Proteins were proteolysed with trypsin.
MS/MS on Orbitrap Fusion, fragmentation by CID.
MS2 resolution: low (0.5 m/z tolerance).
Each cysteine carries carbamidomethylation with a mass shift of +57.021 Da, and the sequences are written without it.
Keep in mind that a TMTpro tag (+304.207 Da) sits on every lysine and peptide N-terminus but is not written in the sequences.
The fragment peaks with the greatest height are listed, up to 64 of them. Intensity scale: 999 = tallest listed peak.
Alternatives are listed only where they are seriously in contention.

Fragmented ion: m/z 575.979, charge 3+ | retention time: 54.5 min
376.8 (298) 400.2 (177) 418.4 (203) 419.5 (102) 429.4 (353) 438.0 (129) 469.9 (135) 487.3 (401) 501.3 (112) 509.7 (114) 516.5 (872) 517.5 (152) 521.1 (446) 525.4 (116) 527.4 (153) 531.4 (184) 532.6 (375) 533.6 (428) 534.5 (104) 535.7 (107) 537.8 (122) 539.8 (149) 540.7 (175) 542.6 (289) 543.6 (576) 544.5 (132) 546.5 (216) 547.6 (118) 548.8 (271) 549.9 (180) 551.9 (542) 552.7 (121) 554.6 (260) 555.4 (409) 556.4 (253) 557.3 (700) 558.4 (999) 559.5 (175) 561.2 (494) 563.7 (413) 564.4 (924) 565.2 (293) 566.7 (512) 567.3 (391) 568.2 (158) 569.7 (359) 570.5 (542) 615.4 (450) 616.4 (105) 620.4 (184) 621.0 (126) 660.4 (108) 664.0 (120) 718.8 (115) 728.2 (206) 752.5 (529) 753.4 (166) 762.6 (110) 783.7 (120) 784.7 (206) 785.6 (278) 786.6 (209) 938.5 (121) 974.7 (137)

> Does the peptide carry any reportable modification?
The answer is no.

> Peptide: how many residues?
It contains 12 residues.

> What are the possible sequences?
#1 LQNQSVHQSQPR: 0.99

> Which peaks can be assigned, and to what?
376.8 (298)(y6²⁺) 400.2 (177)(y3) 418.4 (203)(b1) 419.5 (102)(?) 429.4 (353)(?) 438.0 (129)(?) 469.9 (135)(y8²⁺) 487.3 (401)(y4) 501.3 (112)(?) 509.7 (114)(?) 516.5 (872)(?) 517.5 (152)(?) 521.1 (446)(?) 525.4 (116)(?) 527.4 (153)(?) 531.4 (184)(?) 532.6 (375)(?) 533.6 (428)(?) 534.5 (104)(?) 535.7 (107)(?) 537.8 (122)(?) 539.8 (149)(?) 540.7 (175)(?) 542.6 (289)(?) 543.6 (576)(?) 544.5 (132)(?) 546.5 (216)(b2) 547.6 (118)(?) 548.8 (271)(?) 549.9 (180)(?) 551.9 (542)(?) 552.7 (121)(?) 554.6 (260)(?) 555.4 (409)(?) 556.4 (253)(?) 557.3 (700)(?) 558.4 (999)(?) 559.5 (175)(?) 561.2 (494)(?) 563.7 (413)(?) 564.4 (924)(?) 565.2 (293)(?) 566.7 (512)(?) 567.3 (391)(?) 568.2 (158)(?) 569.7 (359)(?) 570.5 (542)(?) 615.4 (450)(y5) 616.4 (105)(y5 iso1) 620.4 (184)(b8²⁺) 621.0 (126)(?) 660.4 (108)(b3) 664.0 (120)(b9²⁺) 718.8 (115)(?) 728.2 (206)(b10²⁺) 752.5 (529)(y6) 753.4 (166)(y6 iso1) 762.6 (110)(?) 783.7 (120)(?) 784.7 (206)(?) 785.6 (278)(?) 786.6 (209)(?) 938.5 (121)(y8) 974.7 (137)(b6)

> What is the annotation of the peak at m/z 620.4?
Identity of m/z 620.4: b8²⁺ - the first 8 residues (LQNQSVHQ), charge 2+.

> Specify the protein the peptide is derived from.
DNA helicase MCM9 (MCM9, Q9NXL9), residues 655 to 666.

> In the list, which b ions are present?
b1, b2, b3, b6, b8, b9 and b10.